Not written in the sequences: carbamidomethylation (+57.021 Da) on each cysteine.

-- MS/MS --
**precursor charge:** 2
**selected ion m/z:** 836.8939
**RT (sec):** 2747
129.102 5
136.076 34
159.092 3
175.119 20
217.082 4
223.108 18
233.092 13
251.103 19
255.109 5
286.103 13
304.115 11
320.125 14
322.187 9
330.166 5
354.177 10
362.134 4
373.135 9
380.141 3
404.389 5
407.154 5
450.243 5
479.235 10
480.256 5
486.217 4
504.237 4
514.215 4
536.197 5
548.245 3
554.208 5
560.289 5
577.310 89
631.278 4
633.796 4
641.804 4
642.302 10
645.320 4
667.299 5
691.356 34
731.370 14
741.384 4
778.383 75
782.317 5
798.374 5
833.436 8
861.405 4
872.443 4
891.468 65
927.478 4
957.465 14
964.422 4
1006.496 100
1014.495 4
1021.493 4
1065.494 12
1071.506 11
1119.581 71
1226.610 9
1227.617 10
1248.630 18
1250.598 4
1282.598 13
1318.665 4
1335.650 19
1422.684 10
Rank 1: YSSSELDLSNPGTFR 0.99
Modifications: none | Formula: C72H109N19O27 | Mass error: -0.5 ppm | Intensity explained: 75% | From protein: Protein FAN (NSMAF, Q92636) | Location: 343-357 | Taxon: Homo sapiens | Observed mass: 1671.773 Da | Residues the ladder does not order: Y1-S2, G12-T13
Marked peaks: y1 +R 175.119, y2 +F 322.187, y4 +GT 480.256, y5 +P 577.310, y6 +N 691.356, y7 +S 778.383, y8 +L 891.468, y9 +D 1006.496, y10 +L 1119.581, y10^2 560.289, y11 +E 1248.630, y12 +S 1335.650, y13 +S 1422.684, b2 +YS 251.103, b5 +SSE 554.208, b6 +L 667.299, b7 +D 782.317, b2-H2O 233.092, b3-H2O 320.125, b4-H2O 407.154, b5-H2O 536.197, b9-H2O 964.422, a2 223.108, internal-SE 217.082, internal-SSE-H2O 286.103, internal-SSE 304.115, internal-SEL 330.166, Y immonium 136.076

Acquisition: The material is from Homo sapiens. Peptide fragmentation: HCD.